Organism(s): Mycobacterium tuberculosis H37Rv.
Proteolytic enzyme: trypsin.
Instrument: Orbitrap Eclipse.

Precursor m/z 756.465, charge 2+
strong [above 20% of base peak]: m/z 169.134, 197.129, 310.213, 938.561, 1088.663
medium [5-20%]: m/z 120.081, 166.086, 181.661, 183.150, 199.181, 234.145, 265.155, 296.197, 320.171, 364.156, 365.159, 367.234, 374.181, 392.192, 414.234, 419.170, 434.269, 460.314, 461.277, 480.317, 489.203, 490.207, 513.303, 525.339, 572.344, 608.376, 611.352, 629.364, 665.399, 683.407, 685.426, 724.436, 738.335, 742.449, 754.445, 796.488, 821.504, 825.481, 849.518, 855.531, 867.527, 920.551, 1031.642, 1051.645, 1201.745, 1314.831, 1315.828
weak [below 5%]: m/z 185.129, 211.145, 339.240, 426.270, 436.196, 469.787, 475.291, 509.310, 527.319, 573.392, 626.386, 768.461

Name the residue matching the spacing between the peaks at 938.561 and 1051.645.
The peaks are 113.084 apart, matching leucine or isoleucine (L/I) with residue mass 113.084.

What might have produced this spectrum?
IATGALVGLAALPVVF (confidence 99%)

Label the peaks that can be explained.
{"166.09": "y(1)", "265.16": "y(2)", "461.28": "y(4)", "185.13": "b(2)", "414.23": "b(5)", "527.32": "b(6)", "626.39": "b(7)", "683.41": "b(8)", "796.49": "b(9)", "867.53": "b(10)", "938.56": "b(11)", "1051.65": "b(12)", "509.31": "b(6)-H2O", "608.38": "b(7)-H2O", "665.40": "b(8)-H2O", "849.52": "b(10)-H2O", "920.55": "b(11)-H2O", "296.20": "int PVV", "310.21": "int LPV", "120.08": "Imm-F"}

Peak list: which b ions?
b2, b5, b6, b7, b8, b9, b10, b11 and b12.

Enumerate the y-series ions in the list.
y1, y2 and y4.